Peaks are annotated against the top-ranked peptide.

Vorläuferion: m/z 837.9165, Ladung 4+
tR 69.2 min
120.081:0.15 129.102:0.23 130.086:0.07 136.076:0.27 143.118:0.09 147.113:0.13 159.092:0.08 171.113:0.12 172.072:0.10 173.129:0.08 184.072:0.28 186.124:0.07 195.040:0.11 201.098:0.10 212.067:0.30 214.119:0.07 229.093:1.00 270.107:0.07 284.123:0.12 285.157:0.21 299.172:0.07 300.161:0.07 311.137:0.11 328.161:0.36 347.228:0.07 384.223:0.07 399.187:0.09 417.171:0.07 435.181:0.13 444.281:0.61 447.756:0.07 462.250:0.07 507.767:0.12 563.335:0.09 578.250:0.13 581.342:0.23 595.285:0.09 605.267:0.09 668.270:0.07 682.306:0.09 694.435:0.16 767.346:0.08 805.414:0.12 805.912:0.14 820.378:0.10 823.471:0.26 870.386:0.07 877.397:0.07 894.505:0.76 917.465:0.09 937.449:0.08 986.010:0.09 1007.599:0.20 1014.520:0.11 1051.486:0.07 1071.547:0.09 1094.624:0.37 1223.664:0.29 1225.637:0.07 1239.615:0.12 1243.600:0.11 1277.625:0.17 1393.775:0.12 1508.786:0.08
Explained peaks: 147.113 = y1; 347.228 = y3; 444.281 = y4; 581.342 = y5; 823.471 = y7; 894.505 = y8; 447.756 = y8^2; 1007.599 = y9; 1094.624 = y10; 1223.664 = y11; 1393.775 = y13; 1508.786 = y14; 986.010 = y18^2; 229.093 = b2; 129.102 = y1-18; 130.086 = y1-17; 563.335 = y5-18; 212.067 = b2-17; 201.098 = a2; 143.118 = internal GL-28; 171.113 = internal GL; 578.250 = internal PTTYD; 136.076 = immonium Y
Peptide candidates:
1. NNIN[+0.9840]GLVDYMKNPTTYDGLESIAEIHPSIK picked at isotope +1 - 75%
2. NNINGLVDYMKN[+0.9840]PTTYDGLESIAEIHPSIK picked at isotope +1 - 5%
3. NNIN[+0.9840]GLVDYMKN[+0.9840]PTTYDGLESIAEIHPSIK - 5%
Measured neutral mass: 3347.637 Da (M+1 peak)

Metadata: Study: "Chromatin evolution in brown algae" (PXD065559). The peptides result from digestion with trypsin. Which fragmentation method? HCD.